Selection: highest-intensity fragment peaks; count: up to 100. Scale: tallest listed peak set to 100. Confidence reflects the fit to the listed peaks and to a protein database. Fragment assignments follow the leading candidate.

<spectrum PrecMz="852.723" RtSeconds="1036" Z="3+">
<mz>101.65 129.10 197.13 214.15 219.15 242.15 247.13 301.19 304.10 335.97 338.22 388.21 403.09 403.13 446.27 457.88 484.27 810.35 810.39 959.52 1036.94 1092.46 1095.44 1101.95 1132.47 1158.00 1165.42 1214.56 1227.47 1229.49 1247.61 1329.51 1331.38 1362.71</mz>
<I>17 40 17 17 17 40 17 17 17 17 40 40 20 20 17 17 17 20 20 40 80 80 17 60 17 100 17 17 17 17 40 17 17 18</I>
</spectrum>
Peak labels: 301.19: y3 +GPK | 388.21: y4 +S | 959.52: y9 | 1247.61: y11 +C(cam)Q | 1036.94: y18(2+) | 1158.00: y20(2+) +LE | 1214.56: y21(2+) +L | 242.15: b2 +QL | 484.27: b4 +LE | 129.10: y1-H2O | 1092.46: y19-H2O(2+)
Match: QLLENEDTDHNC(cam)QITIEDSGPK - high, 90%
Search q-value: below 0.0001
Measured neutral mass: 2555.147 Da
Residues whose order the peaks leave open: L3-E4, N5-N11, C12-Q13, I14-D18, G20-K22

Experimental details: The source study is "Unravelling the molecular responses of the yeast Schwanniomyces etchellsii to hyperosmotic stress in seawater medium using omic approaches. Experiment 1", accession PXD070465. Schwanniomyces etchellsii was grown in freshwater-based (YPD) or seawater-based (SW-YPD) medium and sampled at different growth stages. Proteomes were compared to find molecular features behind its halotolerance. Recorded for this sample: organism: Schwanniomyces etchellsii; strain: CECT 11406; material: yeast cells. Protease for the digest: trypsin. The measurements were made on TripleTOF 6600+.